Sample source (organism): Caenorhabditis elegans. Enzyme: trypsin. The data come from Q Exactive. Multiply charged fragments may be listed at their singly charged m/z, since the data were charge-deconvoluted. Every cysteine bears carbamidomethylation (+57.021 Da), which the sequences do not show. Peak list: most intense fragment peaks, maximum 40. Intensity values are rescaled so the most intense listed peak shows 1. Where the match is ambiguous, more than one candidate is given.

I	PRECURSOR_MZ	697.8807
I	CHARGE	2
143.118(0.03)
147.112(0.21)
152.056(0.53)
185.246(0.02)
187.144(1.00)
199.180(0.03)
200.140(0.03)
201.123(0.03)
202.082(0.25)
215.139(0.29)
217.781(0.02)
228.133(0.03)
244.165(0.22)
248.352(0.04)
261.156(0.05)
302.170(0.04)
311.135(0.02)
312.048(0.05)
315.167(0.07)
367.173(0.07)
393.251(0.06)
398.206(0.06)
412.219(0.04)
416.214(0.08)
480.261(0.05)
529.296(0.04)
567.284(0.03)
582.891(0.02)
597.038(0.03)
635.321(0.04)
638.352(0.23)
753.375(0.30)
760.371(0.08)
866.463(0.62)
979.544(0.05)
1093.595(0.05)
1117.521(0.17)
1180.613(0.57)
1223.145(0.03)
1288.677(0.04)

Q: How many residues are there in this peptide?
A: 13 amino acid residues.

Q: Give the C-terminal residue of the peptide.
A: Lysine [K].

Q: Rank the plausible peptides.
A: TLSNIIDSGTFVK
Estimated probability: 99%
Also possible: none

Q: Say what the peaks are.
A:
147.112  y1+
393.251  y3+
638.352  y6+
753.375  y7+
866.463  y8+
979.544  y9+
1093.595  y10+
1180.613  y11+
215.139  b2+
302.170  b3+
416.214  b4+
529.296  b5+
398.206  b4-H2O+
187.144  a2+
200.140  internal-NI-CO
201.123  internal-LS
202.082  internal-SN
228.133  internal-NI
315.167  internal-LSN

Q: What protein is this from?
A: AF4/FMR2 C-terminal homology domain-containing protein (affl-2, Q95XW7), residues 642 to 654.

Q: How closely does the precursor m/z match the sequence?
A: A theoretical m/z of 697.8799 puts the error at +1.1 ppm.

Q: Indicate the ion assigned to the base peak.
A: m/z 187.144 corresponds to a2+, i.e. the first 2 residues (TL), charge 1+, minus CO.